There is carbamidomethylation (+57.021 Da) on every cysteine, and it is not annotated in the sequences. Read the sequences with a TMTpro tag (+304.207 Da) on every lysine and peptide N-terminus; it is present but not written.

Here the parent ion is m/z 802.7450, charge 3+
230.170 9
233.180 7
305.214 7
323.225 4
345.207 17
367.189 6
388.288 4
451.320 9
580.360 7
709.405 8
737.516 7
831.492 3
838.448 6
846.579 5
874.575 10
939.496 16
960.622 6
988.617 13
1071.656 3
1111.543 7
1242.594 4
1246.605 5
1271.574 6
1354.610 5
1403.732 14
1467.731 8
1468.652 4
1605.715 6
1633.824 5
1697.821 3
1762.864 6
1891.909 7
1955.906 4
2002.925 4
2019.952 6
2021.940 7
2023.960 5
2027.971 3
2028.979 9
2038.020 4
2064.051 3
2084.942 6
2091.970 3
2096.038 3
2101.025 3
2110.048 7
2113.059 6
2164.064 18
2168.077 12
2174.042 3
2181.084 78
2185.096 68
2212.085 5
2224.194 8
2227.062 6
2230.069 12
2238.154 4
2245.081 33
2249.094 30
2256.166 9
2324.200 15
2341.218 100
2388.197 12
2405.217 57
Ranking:
1. KHNM[Oxidation]CGDTEEEK	90%
Error: -0.2 ppm | Cleavages seen: 10 of 11 | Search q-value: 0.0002 | Taxon: Rattus norvegicus | Order not shown by the fragments: G6-D7
Peak annotations: tag ion 305.214 | y1 451.320 | y2 580.360 | y3 709.405 | b1 737.516 | y4 838.448 | a2 846.579 | b2 874.575 | y5 939.496 | a3 960.622 | b3 988.617 | b4-CH4SO 1071.656 | y7 1111.543 | y8 1271.574 | y9-CH4SO 1354.610 | b7-CH4SO 1403.732 | b7 1467.731 | y10-CH4SO 1468.652 | y11-CH4SO 1605.715 | b9-CH4SO 1633.824 | b9 1697.821 | b10-CH4SO 1762.864 | b11-CH4SO 1891.909 | b11 1955.906

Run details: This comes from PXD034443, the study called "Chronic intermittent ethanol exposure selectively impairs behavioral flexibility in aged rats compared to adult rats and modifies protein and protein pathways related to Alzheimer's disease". Taxonomy: Rattus norvegicus. Recorded for this sample: material: hippocampus; time: aged (70 weeks old at start); tmt mix: ethanol gavage and water gavage rats; fraction: 1. enzyme=trypsin. The measurements were made on Q Exactive HF.